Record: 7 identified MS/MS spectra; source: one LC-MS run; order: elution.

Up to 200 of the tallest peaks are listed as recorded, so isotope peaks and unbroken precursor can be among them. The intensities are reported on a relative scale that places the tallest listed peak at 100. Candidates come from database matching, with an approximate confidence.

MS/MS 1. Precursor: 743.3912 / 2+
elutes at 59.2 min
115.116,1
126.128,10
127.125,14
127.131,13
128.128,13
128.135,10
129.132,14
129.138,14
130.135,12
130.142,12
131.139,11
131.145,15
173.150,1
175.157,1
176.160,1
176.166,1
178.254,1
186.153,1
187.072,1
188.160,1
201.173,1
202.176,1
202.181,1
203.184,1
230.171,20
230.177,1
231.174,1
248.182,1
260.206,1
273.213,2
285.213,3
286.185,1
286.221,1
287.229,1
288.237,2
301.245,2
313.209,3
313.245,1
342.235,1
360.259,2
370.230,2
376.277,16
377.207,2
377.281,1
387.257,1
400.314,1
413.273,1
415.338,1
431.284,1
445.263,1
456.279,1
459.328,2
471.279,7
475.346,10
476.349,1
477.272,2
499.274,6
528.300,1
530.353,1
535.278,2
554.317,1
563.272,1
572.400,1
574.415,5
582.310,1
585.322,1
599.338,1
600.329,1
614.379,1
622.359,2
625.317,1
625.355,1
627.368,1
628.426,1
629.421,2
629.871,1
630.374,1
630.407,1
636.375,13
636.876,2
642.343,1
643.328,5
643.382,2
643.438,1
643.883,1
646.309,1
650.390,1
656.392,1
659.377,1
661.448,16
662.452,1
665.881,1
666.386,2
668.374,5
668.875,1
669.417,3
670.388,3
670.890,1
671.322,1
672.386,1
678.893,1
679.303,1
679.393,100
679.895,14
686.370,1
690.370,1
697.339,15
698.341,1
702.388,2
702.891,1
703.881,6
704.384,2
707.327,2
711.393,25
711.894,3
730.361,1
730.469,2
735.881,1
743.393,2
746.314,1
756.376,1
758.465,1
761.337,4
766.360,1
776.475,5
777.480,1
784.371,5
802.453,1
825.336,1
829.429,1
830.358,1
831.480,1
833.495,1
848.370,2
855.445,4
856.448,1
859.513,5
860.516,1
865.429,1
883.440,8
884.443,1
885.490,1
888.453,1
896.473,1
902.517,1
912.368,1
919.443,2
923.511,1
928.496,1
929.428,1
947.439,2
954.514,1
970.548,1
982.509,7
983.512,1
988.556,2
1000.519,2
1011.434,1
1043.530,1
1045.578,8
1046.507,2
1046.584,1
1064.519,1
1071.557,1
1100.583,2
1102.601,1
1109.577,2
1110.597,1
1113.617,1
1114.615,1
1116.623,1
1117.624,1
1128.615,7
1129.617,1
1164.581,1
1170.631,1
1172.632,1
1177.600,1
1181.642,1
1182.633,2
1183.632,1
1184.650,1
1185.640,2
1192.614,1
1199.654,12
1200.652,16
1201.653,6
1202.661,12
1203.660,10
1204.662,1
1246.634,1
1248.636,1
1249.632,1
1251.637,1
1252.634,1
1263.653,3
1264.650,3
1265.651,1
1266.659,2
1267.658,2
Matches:
1. (tmt)-M(ox)GEM(ox)DSVVK(tmt)	0.90
Calculated mass: 1484.7620 Da | Mass error: +3.9 ppm | Bonds covered: 7 of 8 | From protein: Methyl-accepting chemotaxis sensory transducer (Dhaf_0283, B8G0T2) | Neutral mass: 1484.768 Da
Interpreted peaks:
126.128  reporter ion
127.125  reporter ion
127.131  reporter ion
128.128  reporter ion
128.135  reporter ion
129.132  reporter ion
129.138  reporter ion
130.135  reporter ion
130.142  reporter ion
131.139  reporter ion
131.145  reporter ion
230.171  intact tag
231.174  intact tag iso1
370.230  b2-CH4SO
376.277  y1
377.207  b1
377.281  y1 iso1
475.346  y2
476.349  y2 iso1
499.274  b3-CH4SO
535.278  a3
563.272  b3
574.415  y3
643.438  y4-H2O
646.309  b4-CH4SO
661.448  y4
662.452  y4 iso1
711.393  precursor-CH4SO++
711.894  precursor-CH4SO++ iso1
743.393  precursor++
758.465  y5-H2O
761.337  b5-CH4SO
776.475  y5
777.480  y5 iso1
825.336  b5
848.370  b6-CH4SO
859.513  y6-CH4SO
860.516  y6-CH4SO iso1
912.368  b6
923.511  y6
947.439  b7-CH4SO
988.556  y7-CH4SO
1011.434  b7
1045.578  y8-CH4SO
1046.507  b8-CH4SO
1046.584  y8-CH4SO iso1
1109.577  y8

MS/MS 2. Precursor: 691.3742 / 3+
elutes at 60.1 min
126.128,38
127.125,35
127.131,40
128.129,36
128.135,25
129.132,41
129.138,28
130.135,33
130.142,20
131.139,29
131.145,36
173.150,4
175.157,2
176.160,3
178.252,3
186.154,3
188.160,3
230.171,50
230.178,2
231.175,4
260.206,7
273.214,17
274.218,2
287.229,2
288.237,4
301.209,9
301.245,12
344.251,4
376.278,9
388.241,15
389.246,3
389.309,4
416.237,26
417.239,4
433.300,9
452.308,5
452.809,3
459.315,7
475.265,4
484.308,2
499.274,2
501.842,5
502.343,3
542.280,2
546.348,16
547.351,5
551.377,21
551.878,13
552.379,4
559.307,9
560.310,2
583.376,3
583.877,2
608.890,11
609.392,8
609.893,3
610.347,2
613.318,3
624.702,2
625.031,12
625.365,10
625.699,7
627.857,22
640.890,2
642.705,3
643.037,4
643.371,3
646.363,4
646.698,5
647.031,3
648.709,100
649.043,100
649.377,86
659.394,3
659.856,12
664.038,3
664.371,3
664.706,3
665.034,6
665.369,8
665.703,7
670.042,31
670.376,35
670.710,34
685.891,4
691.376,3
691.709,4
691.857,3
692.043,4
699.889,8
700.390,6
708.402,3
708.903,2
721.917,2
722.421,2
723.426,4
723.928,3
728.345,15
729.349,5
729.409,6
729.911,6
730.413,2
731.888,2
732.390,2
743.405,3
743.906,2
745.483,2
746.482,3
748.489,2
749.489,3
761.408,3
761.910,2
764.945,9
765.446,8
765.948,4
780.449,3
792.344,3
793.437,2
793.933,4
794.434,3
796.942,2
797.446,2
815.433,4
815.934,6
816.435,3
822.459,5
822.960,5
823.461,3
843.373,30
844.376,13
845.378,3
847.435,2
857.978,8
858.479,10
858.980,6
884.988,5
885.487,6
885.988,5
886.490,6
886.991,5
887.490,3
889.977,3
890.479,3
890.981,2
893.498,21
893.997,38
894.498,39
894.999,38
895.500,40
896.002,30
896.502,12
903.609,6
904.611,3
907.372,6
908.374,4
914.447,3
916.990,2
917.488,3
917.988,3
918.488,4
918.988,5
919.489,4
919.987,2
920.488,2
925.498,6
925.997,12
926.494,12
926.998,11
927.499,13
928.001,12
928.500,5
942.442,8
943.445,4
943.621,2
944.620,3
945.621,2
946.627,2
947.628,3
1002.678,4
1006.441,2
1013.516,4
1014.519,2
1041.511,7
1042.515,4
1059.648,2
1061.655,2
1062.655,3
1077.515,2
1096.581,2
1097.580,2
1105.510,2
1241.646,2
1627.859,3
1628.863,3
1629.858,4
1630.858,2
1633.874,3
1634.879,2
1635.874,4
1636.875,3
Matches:
1. (tmt)-ADM(ox)NDDVVK(tmt)SM(ox)K(tmt)	0.90
Calculated mass: 2071.0898 Da | Mass error: +5.3 ppm | Bonds covered: 8 of 11 | From protein: Putative cell wall binding repeat 2-containing protein (Dhaf_4483, B8FWI6) | Neutral mass: 2071.101 Da
Interpreted peaks:
126.128  reporter ion
127.125  reporter ion
127.131  reporter ion
128.129  reporter ion
128.135  reporter ion
129.132  reporter ion
129.138  reporter ion
130.135  reporter ion
130.142  reporter ion
131.139  reporter ion
131.145  reporter ion
230.171  intact tag
231.175  intact tag iso1
273.214  a1
274.218  a1 iso1
301.209  b1
376.278  y1
388.241  a2
389.246  a2 iso1
416.237  b2
417.239  b2 iso1
452.308  y4-CH4SO++
452.809  y4-CH4SO++ iso1
459.315  y2-CH4SO
484.308  y4++
499.274  b3-CH4SO
546.348  y3-CH4SO
547.351  y3-CH4SO iso1
551.377  y6-CH4SO++
551.878  y6-CH4SO++ iso1
552.379  y6-CH4SO++ iso2
583.376  y6++
583.877  y6++ iso1
608.890  y7-CH4SO++
609.392  y7-CH4SO++ iso1
609.893  y7-CH4SO++ iso2
610.347  y3
613.318  b4-CH4SO
640.890  y7++
670.042  precursor-CH4SO+++
670.376  precursor-CH4SO+++ iso1
670.710  precursor-CH4SO+++ iso2
691.376  precursor+++
691.709  precursor+++ iso1
692.043  precursor+++ iso2
728.345  b5-CH4SO
729.349  b5-CH4SO iso1
731.888  b9++
732.390  b9++ iso1
792.344  b5
843.373  b6-CH4SO
844.376  b6-CH4SO iso1
845.378  b6-CH4SO iso2
903.609  y4-CH4SO
904.611  y4-CH4SO iso1
907.372  b6
908.374  b6 iso1
942.442  b7-CH4SO
943.445  b7-CH4SO iso1
1002.678  y5-CH4SO
1006.441  b7
1041.511  b8-CH4SO
1042.515  b8-CH4SO iso1
1077.515  a8
1105.510  b8

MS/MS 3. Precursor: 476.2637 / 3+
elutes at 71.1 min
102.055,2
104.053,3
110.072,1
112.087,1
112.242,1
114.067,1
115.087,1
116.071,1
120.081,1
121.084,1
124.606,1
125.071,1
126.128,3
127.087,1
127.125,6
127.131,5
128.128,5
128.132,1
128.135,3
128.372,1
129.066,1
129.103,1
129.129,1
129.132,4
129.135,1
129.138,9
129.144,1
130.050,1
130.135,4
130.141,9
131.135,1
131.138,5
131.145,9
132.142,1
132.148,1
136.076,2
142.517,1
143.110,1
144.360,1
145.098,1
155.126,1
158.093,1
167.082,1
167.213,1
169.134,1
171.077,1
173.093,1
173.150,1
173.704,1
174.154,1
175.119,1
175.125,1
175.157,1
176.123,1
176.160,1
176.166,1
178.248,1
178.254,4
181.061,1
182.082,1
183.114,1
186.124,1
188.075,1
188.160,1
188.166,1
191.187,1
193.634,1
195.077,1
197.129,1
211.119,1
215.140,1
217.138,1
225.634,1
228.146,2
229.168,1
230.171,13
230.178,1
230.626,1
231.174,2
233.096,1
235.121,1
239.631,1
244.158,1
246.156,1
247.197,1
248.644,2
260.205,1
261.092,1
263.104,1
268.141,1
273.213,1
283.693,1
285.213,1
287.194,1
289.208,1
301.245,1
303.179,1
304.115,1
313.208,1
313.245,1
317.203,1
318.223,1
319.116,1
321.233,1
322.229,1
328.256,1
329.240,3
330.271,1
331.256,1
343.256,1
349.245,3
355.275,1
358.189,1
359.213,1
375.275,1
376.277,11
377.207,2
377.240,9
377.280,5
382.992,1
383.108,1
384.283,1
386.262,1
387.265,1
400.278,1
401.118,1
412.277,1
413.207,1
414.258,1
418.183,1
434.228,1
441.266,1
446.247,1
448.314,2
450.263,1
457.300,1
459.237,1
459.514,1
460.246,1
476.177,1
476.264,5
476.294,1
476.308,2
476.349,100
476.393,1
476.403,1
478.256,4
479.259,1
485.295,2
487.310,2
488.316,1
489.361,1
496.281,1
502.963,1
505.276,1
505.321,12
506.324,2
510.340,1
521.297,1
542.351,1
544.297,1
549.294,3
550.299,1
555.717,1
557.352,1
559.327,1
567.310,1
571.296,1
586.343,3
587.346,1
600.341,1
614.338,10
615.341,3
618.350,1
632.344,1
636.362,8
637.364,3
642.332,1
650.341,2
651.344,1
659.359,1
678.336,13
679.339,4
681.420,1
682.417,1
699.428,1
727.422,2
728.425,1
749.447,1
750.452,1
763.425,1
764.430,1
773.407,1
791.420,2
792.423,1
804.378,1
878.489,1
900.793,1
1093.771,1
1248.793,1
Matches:
1. (tmt)-M(ox)TAEIMEK(tmt)	0.99
Calculated mass: 1425.7613 Da | Mass error: +5.6 ppm | Bonds covered: 7 of 7 | From protein: UPF0342 protein DSY1594 (DSY1594, Q24X59) | Neutral mass: 1425.769 Da
Interpreted peaks:
102.055  imm. E
104.053  imm. M
126.128  reporter ion
127.125  reporter ion
127.131  reporter ion
128.128  reporter ion
128.132  reporter ion
128.135  reporter ion
129.129  reporter ion
129.132  reporter ion
129.135  reporter ion
129.138  reporter ion
129.144  reporter ion
130.135  reporter ion
130.141  reporter ion
131.135  reporter ion
131.138  reporter ion
131.145  reporter ion
132.142  reporter ion iso1
132.148  reporter ion iso1
230.171  intact tag
231.174  intact tag iso1
244.158  y2-H2O++
376.277  y1
377.207  b1
377.280  y1 iso1
414.258  b2-CH4SO
450.263  a2
460.246  b2-H2O
476.264  precursor+++
478.256  b2
479.259  b2 iso1
485.295  b3-CH4SO
487.310  y2-H2O
488.316  y2-H2O iso1
505.321  y2
506.324  y2 iso1
521.297  a3
549.294  b3
550.299  b3 iso1
614.338  b4-CH4SO
615.341  b4-CH4SO iso1
618.350  y3-H2O
636.362  y3
637.364  y3 iso1
650.341  a4
651.344  a4 iso1
678.336  b4
679.339  b4 iso1
727.422  b5-CH4SO
728.425  b5-CH4SO iso1
749.447  y4
750.452  y4 iso1
763.425  a5
764.430  a5 iso1
773.407  b5-H2O
791.420  b5
792.423  b5 iso1
878.489  y5

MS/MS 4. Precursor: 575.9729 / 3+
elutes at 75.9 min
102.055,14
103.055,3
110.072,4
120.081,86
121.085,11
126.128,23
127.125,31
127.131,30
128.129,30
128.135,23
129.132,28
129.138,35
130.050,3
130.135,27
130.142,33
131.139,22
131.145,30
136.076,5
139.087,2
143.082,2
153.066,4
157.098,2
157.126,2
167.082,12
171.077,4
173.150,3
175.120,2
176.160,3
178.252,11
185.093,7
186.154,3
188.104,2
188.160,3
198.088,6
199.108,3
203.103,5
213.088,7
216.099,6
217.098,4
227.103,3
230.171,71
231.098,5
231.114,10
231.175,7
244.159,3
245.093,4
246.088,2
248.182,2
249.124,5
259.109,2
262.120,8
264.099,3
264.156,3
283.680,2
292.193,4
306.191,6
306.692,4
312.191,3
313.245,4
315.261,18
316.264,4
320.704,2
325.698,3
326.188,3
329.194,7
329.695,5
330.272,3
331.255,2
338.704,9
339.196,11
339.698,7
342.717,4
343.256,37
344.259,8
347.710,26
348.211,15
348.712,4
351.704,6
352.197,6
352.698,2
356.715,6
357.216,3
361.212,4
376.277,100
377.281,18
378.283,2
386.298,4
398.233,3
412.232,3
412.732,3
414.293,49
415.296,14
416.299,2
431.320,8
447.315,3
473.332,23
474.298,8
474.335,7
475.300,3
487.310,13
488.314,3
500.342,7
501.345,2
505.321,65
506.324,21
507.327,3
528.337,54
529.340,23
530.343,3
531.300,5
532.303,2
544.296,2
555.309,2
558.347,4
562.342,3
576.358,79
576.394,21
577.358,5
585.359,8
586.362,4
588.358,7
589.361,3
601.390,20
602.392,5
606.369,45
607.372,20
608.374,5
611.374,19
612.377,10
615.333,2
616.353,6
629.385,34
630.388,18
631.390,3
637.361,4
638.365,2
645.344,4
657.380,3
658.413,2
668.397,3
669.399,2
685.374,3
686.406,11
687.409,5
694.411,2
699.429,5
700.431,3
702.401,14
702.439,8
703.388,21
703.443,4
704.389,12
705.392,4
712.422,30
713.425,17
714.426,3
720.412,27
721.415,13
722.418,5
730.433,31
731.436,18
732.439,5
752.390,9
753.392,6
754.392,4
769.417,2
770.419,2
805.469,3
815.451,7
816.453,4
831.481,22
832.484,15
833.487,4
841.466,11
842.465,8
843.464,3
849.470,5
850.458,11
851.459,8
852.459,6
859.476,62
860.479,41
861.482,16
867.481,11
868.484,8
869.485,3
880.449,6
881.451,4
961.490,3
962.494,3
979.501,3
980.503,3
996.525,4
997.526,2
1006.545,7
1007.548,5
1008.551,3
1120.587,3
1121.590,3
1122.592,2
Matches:
1. (tmt)-MIYDQM(ox)PEPK(tmt)	0.90
Calculated mass: 1724.8883 Da | Mass error: +5.0 ppm | Bonds covered: 8 of 9 | From protein: NADH-quinone oxidoreductase subunit B (nuoB, B8FRK6) | Neutral mass: 1724.897 Da
Interpreted peaks:
102.055  imm. E
126.128  reporter ion
127.125  reporter ion
127.131  reporter ion
128.129  reporter ion
128.135  reporter ion
129.132  reporter ion
129.138  reporter ion
130.135  reporter ion
130.142  reporter ion
131.139  reporter ion
131.145  reporter ion
136.076  imm. Y
230.171  intact tag
231.175  intact tag iso1
361.212  b1
376.277  y1
377.281  y1 iso1
378.283  y1 iso2
473.332  y2
474.298  b2
474.335  y2 iso1
475.300  b2 iso1
637.361  b3
638.365  b3 iso1
699.429  y4
700.431  y4 iso1
752.390  b4
753.392  b4 iso1
754.392  b4 iso2
852.459  a5
880.449  b5
881.451  b5 iso1

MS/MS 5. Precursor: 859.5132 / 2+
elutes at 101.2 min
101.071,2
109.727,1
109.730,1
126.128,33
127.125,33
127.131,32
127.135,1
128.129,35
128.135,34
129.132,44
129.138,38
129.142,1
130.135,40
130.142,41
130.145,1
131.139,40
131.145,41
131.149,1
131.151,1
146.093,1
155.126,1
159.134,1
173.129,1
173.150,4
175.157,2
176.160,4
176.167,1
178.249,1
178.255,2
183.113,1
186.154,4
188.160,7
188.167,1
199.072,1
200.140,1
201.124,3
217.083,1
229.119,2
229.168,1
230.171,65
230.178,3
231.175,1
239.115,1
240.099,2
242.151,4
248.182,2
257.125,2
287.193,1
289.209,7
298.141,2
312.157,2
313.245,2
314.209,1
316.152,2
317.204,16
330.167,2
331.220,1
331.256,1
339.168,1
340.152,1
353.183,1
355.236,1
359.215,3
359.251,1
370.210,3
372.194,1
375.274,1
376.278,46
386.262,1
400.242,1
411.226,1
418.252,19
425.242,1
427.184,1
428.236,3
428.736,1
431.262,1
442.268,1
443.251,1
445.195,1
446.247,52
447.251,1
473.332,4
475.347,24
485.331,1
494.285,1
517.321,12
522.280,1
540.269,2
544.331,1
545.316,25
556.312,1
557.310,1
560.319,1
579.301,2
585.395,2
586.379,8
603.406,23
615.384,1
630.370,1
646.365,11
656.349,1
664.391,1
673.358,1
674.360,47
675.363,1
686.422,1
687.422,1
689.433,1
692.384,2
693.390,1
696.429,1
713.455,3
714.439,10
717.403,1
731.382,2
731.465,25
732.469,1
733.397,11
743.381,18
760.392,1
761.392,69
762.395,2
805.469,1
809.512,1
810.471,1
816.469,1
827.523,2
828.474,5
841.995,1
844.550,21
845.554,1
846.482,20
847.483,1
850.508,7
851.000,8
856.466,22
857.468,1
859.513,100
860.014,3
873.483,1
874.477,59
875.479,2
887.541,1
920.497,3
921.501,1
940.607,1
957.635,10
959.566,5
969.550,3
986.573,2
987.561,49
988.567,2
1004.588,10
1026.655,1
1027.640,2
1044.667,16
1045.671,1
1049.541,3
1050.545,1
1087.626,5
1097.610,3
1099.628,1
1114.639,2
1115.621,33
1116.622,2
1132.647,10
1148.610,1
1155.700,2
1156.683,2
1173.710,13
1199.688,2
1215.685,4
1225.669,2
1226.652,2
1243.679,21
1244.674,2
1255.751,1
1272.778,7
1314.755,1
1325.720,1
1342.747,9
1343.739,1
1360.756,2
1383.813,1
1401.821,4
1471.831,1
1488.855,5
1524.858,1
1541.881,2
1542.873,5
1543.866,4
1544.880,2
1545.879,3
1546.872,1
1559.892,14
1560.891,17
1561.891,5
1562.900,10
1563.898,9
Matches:
1. (tmt)-SEVESLLQQVK(tmt)	0.99
Calculated mass: 1717.0027 Da | Mass error: +5.3 ppm | Bonds covered: 10 of 10 | From protein: Alanine--tRNA ligase (alaS, Q24UT2) | Neutral mass: 1717.012 Da
Interpreted peaks:
101.071  imm. Q
126.128  reporter ion
127.125  reporter ion
127.131  reporter ion
127.135  reporter ion
128.129  reporter ion
128.135  reporter ion
129.132  reporter ion
129.138  reporter ion
129.142  reporter ion
130.135  reporter ion
130.142  reporter ion
130.145  reporter ion
131.139  reporter ion
131.145  reporter ion
131.149  reporter ion
131.151  reporter ion
173.129  int(SL-CO)
183.113  int(SL-H2O)
199.072  int(ES-H2O)
201.124  int(SL)
217.083  int(ES)
229.119  int(EV)
230.171  intact tag
231.175  intact tag iso1
242.151  int(LQ)
257.125  int(QQ)
289.209  a1
298.141  int(VES-H2O)
312.157  int(ESL-H2O)
314.209  int(SLL)
316.152  int(VES)
317.204  b1
330.167  int(ESL)
355.236  int(LLQ)
359.251  y1-NH3
370.210  int(LQQ)
376.278  y1
418.252  a2
428.236  b2-H2O
442.268  int(SLLQ)
443.251  int(ESLL)
445.195  int(EVES)
446.247  b2
447.251  b2 iso1
475.347  y2
517.321  a3
545.316  b3
585.395  y3-H2O
586.379  y3-NH3
603.406  y3
646.365  a4
656.349  b4-H2O
674.360  b4
675.363  b4 iso1
713.455  y4-H2O
714.439  y4-NH3
731.465  y4
732.469  y4 iso1
733.397  a5
743.381  b5-H2O
761.392  b5
762.395  b5 iso1
827.523  y5-NH3
844.550  y5
845.554  y5 iso1
846.482  a6
847.483  a6 iso1
850.508  precursor-H2O++
851.000  precursor-NH3++
856.466  b6-H2O
857.468  b6-H2O iso1
859.513  precursor++
860.014  precursor++ iso1
874.477  b6
875.479  b6 iso1
940.607  y6-NH3
957.635  y6
959.566  a7
969.550  b7-H2O
987.561  b7
988.567  b7 iso1
1026.655  y7-H2O
1027.640  y7-NH3
1044.667  y7
1045.671  y7 iso1
1087.626  a8
1097.610  b8-H2O
1115.621  b8
1116.622  b8 iso1
1155.700  y8-H2O
1156.683  y8-NH3
1173.710  y8
1215.685  a9
1225.669  b9-H2O
1226.652  b9-NH3
1243.679  b9
1244.674  b9 iso1
1255.751  y9-NH3
1272.778  y9
1314.755  a10
1325.720  b10-NH3
1342.747  b10
1383.813  y10-H2O
1401.821  y10

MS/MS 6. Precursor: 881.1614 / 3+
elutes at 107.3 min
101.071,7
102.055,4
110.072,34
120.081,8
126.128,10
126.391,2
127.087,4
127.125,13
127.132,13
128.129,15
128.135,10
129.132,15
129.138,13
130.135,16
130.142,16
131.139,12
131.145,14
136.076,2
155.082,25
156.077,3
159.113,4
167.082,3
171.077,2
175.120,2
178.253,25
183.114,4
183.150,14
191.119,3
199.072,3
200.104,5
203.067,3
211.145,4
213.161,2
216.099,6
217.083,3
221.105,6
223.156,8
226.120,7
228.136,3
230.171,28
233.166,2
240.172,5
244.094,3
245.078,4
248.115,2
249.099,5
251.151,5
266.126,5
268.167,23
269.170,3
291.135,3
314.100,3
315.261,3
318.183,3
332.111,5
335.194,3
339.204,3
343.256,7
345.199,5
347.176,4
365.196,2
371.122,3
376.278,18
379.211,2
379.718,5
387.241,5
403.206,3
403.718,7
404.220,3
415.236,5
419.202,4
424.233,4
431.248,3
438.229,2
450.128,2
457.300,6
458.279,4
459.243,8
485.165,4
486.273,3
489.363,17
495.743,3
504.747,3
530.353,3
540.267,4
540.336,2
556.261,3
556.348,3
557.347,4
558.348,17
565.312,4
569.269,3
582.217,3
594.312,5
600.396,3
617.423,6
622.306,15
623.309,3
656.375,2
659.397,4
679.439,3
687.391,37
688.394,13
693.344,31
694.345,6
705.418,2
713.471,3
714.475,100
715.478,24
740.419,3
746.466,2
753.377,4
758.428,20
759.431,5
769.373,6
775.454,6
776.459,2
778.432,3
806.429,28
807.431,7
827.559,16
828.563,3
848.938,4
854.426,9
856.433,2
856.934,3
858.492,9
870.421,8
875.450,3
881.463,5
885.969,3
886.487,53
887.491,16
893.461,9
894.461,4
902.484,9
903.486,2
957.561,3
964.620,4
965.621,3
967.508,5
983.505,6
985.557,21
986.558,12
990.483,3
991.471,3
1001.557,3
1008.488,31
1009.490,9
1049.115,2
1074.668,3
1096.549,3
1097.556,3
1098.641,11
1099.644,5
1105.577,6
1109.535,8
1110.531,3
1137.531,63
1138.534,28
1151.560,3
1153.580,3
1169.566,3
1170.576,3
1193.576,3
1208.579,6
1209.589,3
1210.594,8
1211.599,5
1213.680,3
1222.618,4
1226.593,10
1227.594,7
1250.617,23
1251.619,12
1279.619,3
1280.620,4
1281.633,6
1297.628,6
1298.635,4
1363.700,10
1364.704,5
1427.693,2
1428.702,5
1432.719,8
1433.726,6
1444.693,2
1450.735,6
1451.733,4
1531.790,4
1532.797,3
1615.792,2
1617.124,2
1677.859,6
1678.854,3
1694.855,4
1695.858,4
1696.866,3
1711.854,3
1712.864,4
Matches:
1. (tmt)-DNYALSDEILSVQHLPQLK(tmt)	0.99
Calculated mass: 2640.4529 Da | Mass error: +3.6 ppm | Bonds covered: 17 of 18 | From protein: Arsenite-activated ATPase ArsA (Dhaf_1189, B8G132) | Neutral mass: 2640.462 Da
Interpreted peaks:
101.071  imm. Q
102.055  imm. E
110.072  imm. H
126.128  reporter ion
127.125  reporter ion
127.132  reporter ion
128.129  reporter ion
128.135  reporter ion
129.132  reporter ion
129.138  reporter ion
130.135  reporter ion
130.142  reporter ion
131.139  reporter ion
131.145  reporter ion
136.076  imm. Y
183.150  int(LP-CO)
203.067  int(SD)
211.145  int(LP)
217.083  int(DE-CO)
223.156  int(HL-CO)
226.120  int(PQ)
228.136  int(VQ)
230.171  intact tag
245.078  int(DE)
251.151  int(HL)
266.126  int(QH)
314.100  int(SDE-H2O)
332.111  int(SDE)
339.204  int(LPQ)
345.199  b1
365.196  int(VQH)
376.278  y1
379.211  int(QHL)
431.248  a2
459.243  b2
489.363  y2
594.312  a3
600.396  y3-NH3
617.423  y3
622.306  b3
623.309  b3 iso1
693.344  b4
694.345  b4 iso1
714.475  y4
715.478  y4 iso1
778.432  a5
806.429  b5
807.431  b5 iso1
827.559  y5
828.563  y5 iso1
875.450  b6-H2O
893.461  b6
894.461  b6 iso1
964.620  y6
965.621  y6 iso1
990.483  b7-H2O
991.471  b7-NH3
1008.488  b7
1009.490  b7 iso1
1109.535  a8
1110.531  a8 iso1
1137.531  b8
1138.534  b8 iso1
1222.618  a9
1250.617  b9
1251.619  b9 iso1
1363.700  b10
1364.704  b10 iso1
1432.719  b11-H2O
1433.726  b11-H2O iso1
1450.735  b11
1451.733  b11 iso1
1531.790  b12-H2O
1532.797  b12-H2O iso1
1677.859  b13
1678.854  b13 iso1

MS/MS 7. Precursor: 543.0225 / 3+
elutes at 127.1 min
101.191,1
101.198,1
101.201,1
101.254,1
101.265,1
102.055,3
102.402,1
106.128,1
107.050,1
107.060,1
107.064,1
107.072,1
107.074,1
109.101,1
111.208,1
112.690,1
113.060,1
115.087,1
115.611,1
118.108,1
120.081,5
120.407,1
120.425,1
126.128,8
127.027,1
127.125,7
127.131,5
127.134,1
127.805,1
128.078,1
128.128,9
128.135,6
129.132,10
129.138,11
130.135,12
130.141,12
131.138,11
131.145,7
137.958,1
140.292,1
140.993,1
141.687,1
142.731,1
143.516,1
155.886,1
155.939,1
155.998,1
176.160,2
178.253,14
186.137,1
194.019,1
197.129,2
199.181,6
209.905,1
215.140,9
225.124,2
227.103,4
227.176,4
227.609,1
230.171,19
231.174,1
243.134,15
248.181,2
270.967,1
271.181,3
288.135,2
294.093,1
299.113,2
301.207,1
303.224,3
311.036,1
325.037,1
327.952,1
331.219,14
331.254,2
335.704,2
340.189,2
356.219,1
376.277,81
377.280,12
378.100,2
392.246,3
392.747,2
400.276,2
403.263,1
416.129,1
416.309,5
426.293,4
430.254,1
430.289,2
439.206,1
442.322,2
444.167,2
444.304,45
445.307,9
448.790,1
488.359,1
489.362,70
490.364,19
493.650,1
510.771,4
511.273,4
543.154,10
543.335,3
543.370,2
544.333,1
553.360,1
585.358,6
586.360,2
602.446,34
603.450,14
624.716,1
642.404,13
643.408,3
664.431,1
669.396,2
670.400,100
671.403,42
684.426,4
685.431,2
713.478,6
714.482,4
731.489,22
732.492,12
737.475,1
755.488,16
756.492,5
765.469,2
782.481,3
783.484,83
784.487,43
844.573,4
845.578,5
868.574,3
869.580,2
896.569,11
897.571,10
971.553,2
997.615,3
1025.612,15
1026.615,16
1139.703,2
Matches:
1. (tmt)-TLPELLELLK(tmt)	0.99
Calculated mass: 1626.0373 Da | Mass error: +5.1 ppm | Bonds covered: 8 of 9 | From protein: Carbamoyl-phosphate synthase, large subunit (Dhaf_0352, B8G1P6) | Neutral mass: 1626.046 Da
Interpreted peaks:
102.055  imm. E
126.128  reporter ion
127.125  reporter ion
127.131  reporter ion
127.134  reporter ion
128.128  reporter ion
128.135  reporter ion
129.132  reporter ion
129.138  reporter ion
130.135  reporter ion
130.141  reporter ion
131.138  reporter ion
131.145  reporter ion
199.181  int(LL-CO)
215.140  int(EL-CO)
225.124  int(EL-H2O)
227.103  int(PE)
227.176  int(LL)
230.171  intact tag
231.174  intact tag iso1
243.134  int(EL)
303.224  a1
331.219  b1
340.189  int(LPE)
356.219  int(ELL)
376.277  y1
377.280  y1 iso1
416.309  a2
426.293  b2-H2O
444.304  b2
445.307  b2 iso1
489.362  y2
490.364  y2 iso1
602.446  y3
603.450  y3 iso1
642.404  a4
643.408  a4 iso1
670.400  b4
671.403  b4 iso1
713.478  y4-H2O
714.482  y4-H2O iso1
731.489  y4
732.492  y4 iso1
755.488  a5
756.492  a5 iso1
765.469  b5-H2O
783.484  b5
784.487  b5 iso1
844.573  y5
868.574  a6
869.580  a6 iso1
896.569  b6
897.571  b6 iso1
997.615  a7
1025.612  b7
1026.615  b7 iso1

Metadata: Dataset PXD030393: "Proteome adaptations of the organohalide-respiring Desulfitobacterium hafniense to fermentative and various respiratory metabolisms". The sample was taken from Desulfitobacterium hafniense DCB-2. The sample: strain: DCB-2; material: cells; extract: OFF-Gel peptide fraction; fraction: 02. Proteins were digested with trypsin. MS instrument: Orbitrap Fusion Lumos | fragmentation: HCD.